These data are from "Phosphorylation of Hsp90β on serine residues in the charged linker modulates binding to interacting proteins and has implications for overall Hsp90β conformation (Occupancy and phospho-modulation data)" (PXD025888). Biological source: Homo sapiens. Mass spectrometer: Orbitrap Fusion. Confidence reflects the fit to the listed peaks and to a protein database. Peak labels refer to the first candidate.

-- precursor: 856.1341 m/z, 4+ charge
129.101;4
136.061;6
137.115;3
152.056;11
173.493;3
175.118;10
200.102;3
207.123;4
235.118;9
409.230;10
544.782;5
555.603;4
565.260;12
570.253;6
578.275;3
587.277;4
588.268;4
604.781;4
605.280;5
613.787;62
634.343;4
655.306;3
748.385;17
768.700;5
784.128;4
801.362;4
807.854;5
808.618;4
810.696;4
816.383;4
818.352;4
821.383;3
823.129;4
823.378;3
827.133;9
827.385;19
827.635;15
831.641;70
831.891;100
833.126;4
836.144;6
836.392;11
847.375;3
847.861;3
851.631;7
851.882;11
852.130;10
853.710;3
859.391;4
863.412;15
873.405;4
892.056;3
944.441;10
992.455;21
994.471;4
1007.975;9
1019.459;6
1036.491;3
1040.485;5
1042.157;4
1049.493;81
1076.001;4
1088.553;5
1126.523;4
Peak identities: y1 +R = 175.118 | y3 +PH = 409.230 | y5 +PQ = 634.343 | y7 +GG = 748.385 | y8 +D = 863.412 | y9 +E = 992.455 | y10 2+ +H = 565.260 | y11 2+ +P = 613.787 | y15 3+ = 588.268 | b2 +AQ = 200.102 | b7 = 816.383 | b8 +G = 873.405 | b9 +A = 944.441 | b11 2+ +QT = 587.277 | b18 2+ = 1007.975 | b21 3+ +T(ph)PH = 810.696 | b22 3+ +E = 853.710 | b23 3+ +D = 892.056 | y11-H2O 2+ = 604.781 | y11-NH3 2+ = 605.280 | y12-H3PO4 2+ = 655.306 | y18-H3PO4 2+ = 1019.459 | y19-H3PO4 2+ = 1076.001 | y20-H3PO4 2+ = 1126.523 | b11-H2O 2+ = 578.275 | b19-H3PO4 2+ = 1049.493 | prec-H3PO4 4+ = 831.641 | prec-H2O 4+ = 851.631 | prec-NH3 4+ = 851.882 | internal-PH-CO = 207.123 | internal-PH = 235.118 | prec-H3PO4 4+ iso1 = 831.891 | prec-NH3 4+ iso1 = 852.130
Proposed peptide: AQTTREEGAQTLEEDRAQT(ph)PHEDGGPQPHR (firm)
Theoretical neutral mass: 3420.5080 Da | Error: -0.2 ppm | Share of listed intensity explained: 75% | From protein: E3 ubiquitin-protein ligase TRIM56 (TRIM56, Q9BRZ2) | Position in protein: 424-453 | Species: Homo sapiens | Measured neutral mass: 3420.507 Da | Order taken from the database: A1-Q2, T3-E7, Q10-T11, L12-D15, R16-Q18, P26-Q27, P28-H29